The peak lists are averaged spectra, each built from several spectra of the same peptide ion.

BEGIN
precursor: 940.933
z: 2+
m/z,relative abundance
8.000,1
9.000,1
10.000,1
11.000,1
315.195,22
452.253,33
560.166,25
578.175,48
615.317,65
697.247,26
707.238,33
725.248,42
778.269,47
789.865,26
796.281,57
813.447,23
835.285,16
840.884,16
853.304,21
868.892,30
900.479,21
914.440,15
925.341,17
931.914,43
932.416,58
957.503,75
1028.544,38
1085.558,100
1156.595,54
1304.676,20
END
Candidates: {"GSGTC[Carbamidomethyl]DFAGAGSVVYHAPK": "high, 99%"}
Chemical formula: C81H121N23O27S | Theoretical neutral mass: 1879.8523 Da | Share of listed intensity explained: 92% | Bond coverage: 12 of 18
Marked peaks: 315.195 (y3); 452.253 (y4); 615.317 (y5); 813.447 (y7); 900.479 (y8); 957.503 (y9); 1028.544 (y10); 1085.558 (y11); 1156.595 (y12); 789.865 (y15 2+); 868.892 (y17 2+); 578.175 (b6); 725.248 (b7); 796.281 (b8); 853.304 (b9); 560.166 (b6-H2O); 707.238 (b7-H2O); 778.269 (b8-H2O); 835.285 (b9-H2O); 697.247 (a7); 931.914 (prec-H2O 2+); 932.416 (prec-NH3 2+)

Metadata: Taxon: Zea mays. The data were collected using CID fragmentation.